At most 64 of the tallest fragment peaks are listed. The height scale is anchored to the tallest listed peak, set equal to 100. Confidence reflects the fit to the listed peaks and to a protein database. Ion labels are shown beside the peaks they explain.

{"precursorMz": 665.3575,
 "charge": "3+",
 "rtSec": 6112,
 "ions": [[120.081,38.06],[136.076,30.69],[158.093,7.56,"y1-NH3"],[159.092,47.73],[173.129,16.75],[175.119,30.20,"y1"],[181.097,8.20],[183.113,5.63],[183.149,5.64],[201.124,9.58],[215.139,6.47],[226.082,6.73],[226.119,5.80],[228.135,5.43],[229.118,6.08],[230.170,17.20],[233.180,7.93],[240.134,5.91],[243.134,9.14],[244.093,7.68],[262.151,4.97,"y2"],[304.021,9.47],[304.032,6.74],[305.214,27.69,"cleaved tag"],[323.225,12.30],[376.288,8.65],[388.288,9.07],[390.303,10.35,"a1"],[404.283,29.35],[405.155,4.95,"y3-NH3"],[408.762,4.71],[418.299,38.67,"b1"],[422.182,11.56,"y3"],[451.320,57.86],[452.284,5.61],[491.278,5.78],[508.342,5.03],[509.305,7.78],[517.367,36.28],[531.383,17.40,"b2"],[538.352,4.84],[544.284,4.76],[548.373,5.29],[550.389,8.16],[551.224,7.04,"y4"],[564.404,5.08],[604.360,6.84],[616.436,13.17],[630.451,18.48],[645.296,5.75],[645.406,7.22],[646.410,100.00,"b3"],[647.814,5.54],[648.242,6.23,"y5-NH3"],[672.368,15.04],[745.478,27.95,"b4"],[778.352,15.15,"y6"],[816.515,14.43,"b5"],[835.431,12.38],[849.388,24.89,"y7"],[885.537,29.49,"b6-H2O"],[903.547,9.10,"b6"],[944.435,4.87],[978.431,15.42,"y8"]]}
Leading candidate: [+304.2071]-ILDVASLEALNEC[+57.0215]SR
P(correct): 0.99
PTMs: a TMTpro tag on the N-terminus and carbamidomethylation on C13
Elemental formula: C78[13C]7H145N21[15N]2O29S
Precursor mass error: +1.6 ppm
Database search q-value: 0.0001
Measured neutral mass: 1993.051 Da

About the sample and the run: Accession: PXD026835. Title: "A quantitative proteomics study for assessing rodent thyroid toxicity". The sample under study is from Rattus norvegicus. Sample details: strain: Wistar (RjHan:WI), male; material: liver; fraction: 2. Protease: trypsin. The spectra come from Q Exactive HF, and fragmentation was by HCD.